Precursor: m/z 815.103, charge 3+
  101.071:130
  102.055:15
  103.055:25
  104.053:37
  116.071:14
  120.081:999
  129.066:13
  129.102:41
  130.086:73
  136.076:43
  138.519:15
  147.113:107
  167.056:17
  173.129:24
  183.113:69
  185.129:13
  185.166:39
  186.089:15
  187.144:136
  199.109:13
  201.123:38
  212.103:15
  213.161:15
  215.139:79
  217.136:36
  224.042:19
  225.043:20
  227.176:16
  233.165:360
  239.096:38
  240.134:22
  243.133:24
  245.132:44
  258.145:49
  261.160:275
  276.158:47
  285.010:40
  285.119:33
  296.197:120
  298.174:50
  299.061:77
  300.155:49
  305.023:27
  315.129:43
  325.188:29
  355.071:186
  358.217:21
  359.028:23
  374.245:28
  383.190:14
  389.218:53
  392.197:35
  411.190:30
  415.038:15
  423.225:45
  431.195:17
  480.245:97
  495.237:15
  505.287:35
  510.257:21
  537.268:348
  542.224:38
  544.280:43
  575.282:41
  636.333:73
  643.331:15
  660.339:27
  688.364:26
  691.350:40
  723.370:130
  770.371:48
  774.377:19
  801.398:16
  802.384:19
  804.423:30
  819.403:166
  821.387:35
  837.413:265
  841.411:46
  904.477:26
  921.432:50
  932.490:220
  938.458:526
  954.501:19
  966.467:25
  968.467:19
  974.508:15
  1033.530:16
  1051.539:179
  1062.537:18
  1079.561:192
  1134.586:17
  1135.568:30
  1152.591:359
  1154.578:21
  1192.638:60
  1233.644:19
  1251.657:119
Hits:
  LFQGEIMLFLVTLTNSVGGFEK (confidence 0.99)
Modified residues: none | Elemental formula: C114H179N25O32S | Calculated mass: 2442.2869 Da | Matched intensity: 81% | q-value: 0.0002 | Protein: Diacylglycerol kinase (dagK, O31502) | Position in protein: 186-207
Marked peaks: {"120.081": "immonium F", "938.458": "y9", "233.165": "a2", "1152.591": "y11", "537.268": "y5", "261.160": "b2", "837.413": "y8", "932.490": "b8", "1079.561": "b9", "1051.539": "y10", "819.403": "b7", "187.144": "int TL-CO", "723.370": "y7", "101.071": "immonium Q", "1251.657": "y12", "147.113": "y1", "480.245": "y4", "215.139": "int TL", "130.086": "y1-NH3", "636.333": "y6", "183.113": "int VT-H2O", "1192.638": "b10", "389.218": "b3", "921.432": "y9-NH3", "300.155": "int GEI", "258.145": "y2-H2O", "276.158": "y2", "423.225": "y3", "245.132": "int IM", "315.129": "int QGE", "575.282": "b5", "129.102": "y1-H2O", "185.166": "int LV-CO", "201.123": "int VT", "104.053": "immonium M", "217.136": "int IM-CO", "392.197": "int MLF", "505.287": "int IMLF", "1135.568": "y11-NH3", "374.245": "int LFL", "688.364": "b6", "173.129": "int VT-CO", "243.133": "int EI", "358.217": "int IML", "1233.644": "y12-H2O", "802.384": "b7-NH3", "1062.537": "b9-NH3", "431.195": "int GEIM", "1134.586": "y11-H2O", "1033.530": "y10-H2O", "801.398": "b7-H2O", "102.055": "immonium E", "213.161": "int LV", "186.089": "int QG"}

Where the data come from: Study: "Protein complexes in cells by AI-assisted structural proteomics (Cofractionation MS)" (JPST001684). Sample organism: Bacillus subtilis subsp. subtilis str. 168. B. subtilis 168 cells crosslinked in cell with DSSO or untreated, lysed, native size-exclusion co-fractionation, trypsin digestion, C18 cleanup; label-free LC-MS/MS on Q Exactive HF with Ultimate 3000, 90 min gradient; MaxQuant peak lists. Experimental condition: strain: 168. The proteins were cleaved with trypsin.